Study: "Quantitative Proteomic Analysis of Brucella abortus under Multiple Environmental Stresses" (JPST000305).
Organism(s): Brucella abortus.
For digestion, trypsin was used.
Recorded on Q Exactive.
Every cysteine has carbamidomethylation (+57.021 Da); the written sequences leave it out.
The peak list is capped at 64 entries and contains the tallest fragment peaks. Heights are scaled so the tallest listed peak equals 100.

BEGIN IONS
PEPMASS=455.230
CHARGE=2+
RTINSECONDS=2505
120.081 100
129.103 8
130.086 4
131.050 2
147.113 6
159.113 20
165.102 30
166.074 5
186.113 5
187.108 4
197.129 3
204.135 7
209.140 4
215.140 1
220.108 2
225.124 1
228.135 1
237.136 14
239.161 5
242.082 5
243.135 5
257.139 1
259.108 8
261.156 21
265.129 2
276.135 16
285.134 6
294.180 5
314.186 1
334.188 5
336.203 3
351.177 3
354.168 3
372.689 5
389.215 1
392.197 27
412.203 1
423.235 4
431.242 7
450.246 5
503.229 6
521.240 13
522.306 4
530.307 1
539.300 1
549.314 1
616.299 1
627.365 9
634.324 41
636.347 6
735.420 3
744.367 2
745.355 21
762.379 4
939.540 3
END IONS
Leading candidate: FQLEMGGK, 0.99
Modifications: none; Molecular formula: C40H64N10O12S; Calculated monoisotopic mass: 908.4426 Da; Cleavages seen: 7 of 7; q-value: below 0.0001; Organism: Brucella abortus; Residues the ladder does not order: none
Peak annotations:
147.113: y1
204.135: y2
261.156: y3
392.197: y4
521.240: y5
634.324: y6
762.379: y7
276.135: b2
389.215: b3
129.103: y1-H2O
130.086: y1-NH3
187.108: y2-NH3
503.229: y5-H2O
744.367: y7-H2O
745.355: y7-NH3
372.689: y7-H2O++
259.108: b2-NH3
215.140: LE-CO internal
225.124: LE-H2O internal
243.135: LE internal
120.081: imm. F
Apparently also in the isolation window: SVVHVNVPVHFK (3+), giving y2 294.180, b4 423.235, y3 431.242, b5 522.306, y4 530.307, y5 627.365, b6 636.347, b7 735.420, y8 939.540